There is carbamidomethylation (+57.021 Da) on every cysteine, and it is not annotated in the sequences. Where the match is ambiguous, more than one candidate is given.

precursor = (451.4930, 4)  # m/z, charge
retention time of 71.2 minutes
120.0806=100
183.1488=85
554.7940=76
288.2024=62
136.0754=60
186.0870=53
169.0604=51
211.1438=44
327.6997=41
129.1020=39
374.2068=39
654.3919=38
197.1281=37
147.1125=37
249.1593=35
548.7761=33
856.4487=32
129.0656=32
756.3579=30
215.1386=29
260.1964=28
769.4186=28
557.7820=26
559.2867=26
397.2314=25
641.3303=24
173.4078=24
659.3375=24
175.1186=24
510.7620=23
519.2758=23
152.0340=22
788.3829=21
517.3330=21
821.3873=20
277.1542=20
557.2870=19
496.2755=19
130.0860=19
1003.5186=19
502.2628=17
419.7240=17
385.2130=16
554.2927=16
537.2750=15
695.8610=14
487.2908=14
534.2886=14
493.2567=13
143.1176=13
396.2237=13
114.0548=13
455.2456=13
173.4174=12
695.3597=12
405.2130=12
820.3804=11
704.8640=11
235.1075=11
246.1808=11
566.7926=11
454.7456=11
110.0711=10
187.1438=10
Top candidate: GQPIYIQFSN(deam)HKELK
Assignment confidence: 99%
Molecular formula: C83H127N21O24
Theoretical neutral mass: 1801.9363 Da
Error: +3.7 ppm
Bond coverage: 10 of 14
Measured neutral mass: 1801.943 Da
Stretches of unproven order: G1-Q2, P3-I4, I6-Q7, K12-E13
Peak identities:
ion	m/z
imm(H)	110.0711
imm(F)	120.0806
y(1)-H2O	129.1020
y(1)-NH3	130.0860
imm(Y)	136.0754
y(1)	147.1125
b(2)-NH3	169.0604
int PI-CO	183.1488
b(2)	186.0870
int PI	211.1438
int FS	235.1075
int IY-CO	249.1593
y(2)	260.1964
int IY	277.1542
y(5)(2+)	327.6997
int PIY	374.2068
y(6)(2+)	385.2130
b(4)	396.2237
int YIQ	405.2130
y(7)-H2O(2+)	419.7240
int PIYI	487.2908
y(8)-H2O(2+)	493.2567
y(8)(2+)	502.2628
y(4)	517.3330
y(9)-H2O(2+)	557.2870
y(9)-NH3(2+)	557.7820
b(5)	559.2867
y(5)	654.3919
y(11)-H2O(2+)	695.3597
y(11)-H2O(2+) iso1	695.8610
y(6)	769.4186
y(7)	856.4487
y(8)	1003.5186

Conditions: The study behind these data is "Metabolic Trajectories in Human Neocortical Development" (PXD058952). The material is from Homo sapiens. The proteins underwent trypsin digestion. The mass spectrometer used was Orbitrap Fusion, with HCD as the fragmentation method.